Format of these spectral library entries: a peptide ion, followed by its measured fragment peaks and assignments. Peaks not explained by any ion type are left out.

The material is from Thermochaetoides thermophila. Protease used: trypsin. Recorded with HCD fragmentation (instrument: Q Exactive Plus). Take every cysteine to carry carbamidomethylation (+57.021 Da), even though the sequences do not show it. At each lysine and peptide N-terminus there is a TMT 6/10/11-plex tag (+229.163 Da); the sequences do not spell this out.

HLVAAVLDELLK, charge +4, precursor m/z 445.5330
<pre>
102.055:0.09 imm E
229.117:0.06 internal LD
230.169:0.10 tag ion
245.076:0.12 internal DE
245.183:0.04 y2^2
290.194:0.11 b3^2
325.712:0.60 b4^2
328.187:0.06 internal VLD
361.230:0.61 b5^2
367.228:0.11 b1
376.274:1.00 y1
410.765:0.14 b6^2
480.311:0.16 b2
489.358:0.86 y2
524.820:0.11 b8^2
579.381:0.15 b3
602.442:0.08 y3
650.417:0.24 b4
721.454:0.68 b5
820.523:0.34 b6
1048.629:0.07 b8
</pre>
Probability: 99%

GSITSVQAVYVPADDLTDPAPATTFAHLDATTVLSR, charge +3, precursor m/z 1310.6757
<pre>
136.075:0.27 imm Y
141.102:0.07 internal PA-CO
169.097:0.18 internal PA
175.118:0.11 y1
230.169:0.08 tag ion
252.134:0.12 internal PAT-H2O
270.144:0.11 internal PAT
284.123:0.17 internal PAD
299.170:0.09 internal VQA
337.186:0.10 internal PAPA
374.222:0.09 b2
375.233:0.12 y3
399.150:0.41 internal PADD
512.233:0.16 internal PADDL
556.807:0.12 y10^2
575.351:0.07 y5
588.353:0.25 b4
589.296:0.06 internal PATTFA
613.282:0.08 internal PADDLT
657.376:0.20 b5-H2O
675.386:0.48 b5
746.458:0.11 a6
747.434:0.61 y7
756.442:0.11 b6-H2O
774.454:0.62 b6
841.945:0.11 y16-H2O^2
850.950:0.77 y16^2
862.461:0.37 y8
902.513:0.60 b7
934.995:0.43 y18^2
935.496:0.72 y18^2+i
945.553:0.07 a8
973.550:1.00 b8
1072.618:0.98 b9
1112.603:0.44 y10
1183.640:0.31 y11
1207.684:0.08 a10
1235.680:0.72 b10
1306.746:0.06 a11
1330.709:0.14 y12
1331.716:0.16 y12+i
1334.748:0.71 b11
1431.762:0.10 y13
1432.759:0.11 y13+i
1700.893:0.13 y16
1701.904:0.21 y16+i
</pre>
Probability: 99%

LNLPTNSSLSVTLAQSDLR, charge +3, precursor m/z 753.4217
<pre>
173.128:0.05 internal SL-CO
175.118:0.12 y1
187.143:0.04 internal TL-CO
201.123:0.06 internal SL
215.138:0.04 internal TL
230.170:0.12 tag ion
270.144:0.13 internal SSL-H2O
288.155:0.07 internal SSL
288.202:0.52 y2
295.139:0.05 internal PTN-H2O
313.150:0.06 internal PTN
403.229:0.04 y3
457.296:0.17 b2
490.261:0.11 y4
501.781:0.06 y9^2
542.385:0.13 a3
570.380:0.94 b3
618.320:0.23 y5
689.356:0.73 y6
750.468:0.07 b5-H2O
768.481:0.35 b5
802.440:0.45 y7
882.523:0.25 b6
886.463:0.05 y8-NH3
903.488:1.00 y8
951.541:0.05 b7-H2O
969.559:0.15 b7
1002.556:0.29 y9
1038.576:0.35 b8-H2O
1056.583:0.29 b8
1071.576:0.05 y10-H2O
1072.566:0.04 y10-NH3
1089.588:0.71 y10
1169.671:0.16 b9
1202.676:0.12 y11
1238.692:0.18 b10-H2O
1256.702:0.07 b10
1289.706:0.06 y12
</pre>
Probability: 99%